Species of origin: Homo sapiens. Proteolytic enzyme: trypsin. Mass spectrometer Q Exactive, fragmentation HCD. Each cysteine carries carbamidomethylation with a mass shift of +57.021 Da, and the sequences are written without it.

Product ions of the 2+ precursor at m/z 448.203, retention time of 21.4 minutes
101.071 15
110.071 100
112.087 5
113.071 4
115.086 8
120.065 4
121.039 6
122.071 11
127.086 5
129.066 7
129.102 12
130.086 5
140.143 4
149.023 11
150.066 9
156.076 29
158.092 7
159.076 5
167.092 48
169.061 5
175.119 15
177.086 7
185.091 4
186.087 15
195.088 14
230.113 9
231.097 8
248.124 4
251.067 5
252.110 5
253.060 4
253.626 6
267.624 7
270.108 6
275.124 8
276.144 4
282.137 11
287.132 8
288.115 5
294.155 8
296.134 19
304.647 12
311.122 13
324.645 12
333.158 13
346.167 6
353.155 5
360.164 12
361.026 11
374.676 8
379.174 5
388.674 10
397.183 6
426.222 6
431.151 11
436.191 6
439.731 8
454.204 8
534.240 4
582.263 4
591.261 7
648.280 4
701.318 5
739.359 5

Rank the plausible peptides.
HGTTHGQTG
Est. probability: 0.98
Next best: -

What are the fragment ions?
101.071: imm(Q); 110.071: imm(H); 159.076: y2-H2O; 167.092: a2; 177.086: y2; 195.088: b2; 267.624: b5 2+; 287.132: y3-H2O; 288.115: y3-NH3; 296.134: b3; 360.164: b7 2+; 379.174: b4-H2O; 397.183: b4; 534.240: b5; 582.263: y6-H2O; 591.261: b6; 701.318: y7

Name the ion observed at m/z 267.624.
The ion b5 2+ gives the peak at m/z 267.624; it corresponds to the first 5 residues (HGTTH), charge 2+.

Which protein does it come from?
Filaggrin-2 (FLG2, Q5D862), residues 1465 to 1473.